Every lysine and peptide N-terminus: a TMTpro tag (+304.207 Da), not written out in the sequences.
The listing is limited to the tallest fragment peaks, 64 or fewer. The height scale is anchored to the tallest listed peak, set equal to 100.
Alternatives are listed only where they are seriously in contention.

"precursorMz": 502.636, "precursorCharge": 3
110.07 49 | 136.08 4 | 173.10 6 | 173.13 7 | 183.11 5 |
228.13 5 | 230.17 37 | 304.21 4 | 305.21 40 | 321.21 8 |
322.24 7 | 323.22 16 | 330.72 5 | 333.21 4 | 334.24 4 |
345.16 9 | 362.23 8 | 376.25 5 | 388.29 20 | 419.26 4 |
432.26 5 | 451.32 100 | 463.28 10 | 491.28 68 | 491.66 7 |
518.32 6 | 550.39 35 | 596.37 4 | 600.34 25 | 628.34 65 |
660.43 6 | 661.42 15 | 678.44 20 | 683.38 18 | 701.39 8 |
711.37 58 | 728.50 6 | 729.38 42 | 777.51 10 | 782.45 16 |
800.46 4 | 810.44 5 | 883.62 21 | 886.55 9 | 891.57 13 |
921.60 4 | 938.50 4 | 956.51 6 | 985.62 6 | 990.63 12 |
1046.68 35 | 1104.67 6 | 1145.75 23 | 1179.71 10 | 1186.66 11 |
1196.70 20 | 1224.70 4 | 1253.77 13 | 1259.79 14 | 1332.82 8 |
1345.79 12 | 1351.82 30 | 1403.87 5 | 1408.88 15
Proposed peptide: GEHTVQVK
Confidence: 99%
Alternative assignments: n/a
Modified residues: only the fixed ones
Theoretical neutral mass: 1504.8859 Da
Species: Mus musculus
Measured neutral mass: 1504.886 Da
Peak assignments: 451.32 is y1+, 491.28 is b2+, 628.34 is b3+, 711.37 is b4-H2O+, 110.07 is immonium H, 729.38 is b4+, 305.21 is cleaved tag, 550.39 is y2+, 600.34 is a3+, 678.44 is y3+, 661.42 is y3-NH3+, 463.28 is a2+, 777.51 is y4+, 701.39 is a4+, 362.23 is b1+, 956.51 is b6+, 660.43 is y3-H2O+, 810.44 is b5-H2O+, 228.13 is VQ internal, 334.24 is a1+, 938.50 is b6-H2O+

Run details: The sample comes from Mus musculus. Peptides were produced with trypsin as the protease. Analysis was carried out on Orbitrap Fusion Lumos.